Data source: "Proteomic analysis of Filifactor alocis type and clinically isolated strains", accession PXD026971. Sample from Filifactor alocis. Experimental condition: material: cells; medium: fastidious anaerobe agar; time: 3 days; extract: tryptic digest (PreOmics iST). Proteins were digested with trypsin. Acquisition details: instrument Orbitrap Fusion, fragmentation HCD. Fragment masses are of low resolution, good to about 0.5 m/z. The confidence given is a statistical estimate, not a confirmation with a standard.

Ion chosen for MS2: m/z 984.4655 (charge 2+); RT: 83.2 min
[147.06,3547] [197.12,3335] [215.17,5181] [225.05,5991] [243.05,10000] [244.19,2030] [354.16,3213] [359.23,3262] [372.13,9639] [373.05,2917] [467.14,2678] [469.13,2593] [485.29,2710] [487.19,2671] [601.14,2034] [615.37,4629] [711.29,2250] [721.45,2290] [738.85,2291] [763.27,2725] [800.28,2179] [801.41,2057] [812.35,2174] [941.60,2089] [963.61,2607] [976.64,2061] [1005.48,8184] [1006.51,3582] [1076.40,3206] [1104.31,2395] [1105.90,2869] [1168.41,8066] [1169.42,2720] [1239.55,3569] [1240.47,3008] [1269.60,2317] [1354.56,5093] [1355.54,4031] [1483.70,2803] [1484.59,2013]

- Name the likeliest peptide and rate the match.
  EIELEDAYENM(ox)GAQLVK
Assignment confidence: 99%

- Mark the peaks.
  b2	243.05
b3	372.13
y9	1005.48
y10	1168.41
b2-H2O	225.05
a2	215.17
y12	1354.56
y6	615.37
y12 isotope	1355.54
y9 isotope	1006.51
y11	1239.55
y1	147.06
y3	359.23
b3-H2O	354.16
y11 isotope	1240.47
b3 isotope	373.05
y13	1483.70
y10 isotope	1169.42
b4	485.29
b4-H2O	467.14
y4	487.19
b6-H2O	711.29
b7	800.28
y13 isotope	1484.59

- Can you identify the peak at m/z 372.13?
  m/z 372.13 is b3: the first 3 residues (EIE), charge 1+.

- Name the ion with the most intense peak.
  m/z 243.05: b2, the first 2 residues (EI), charge 1+.

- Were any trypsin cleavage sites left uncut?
  Count: 0.

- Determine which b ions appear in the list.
  b2, b3, b4 and b7.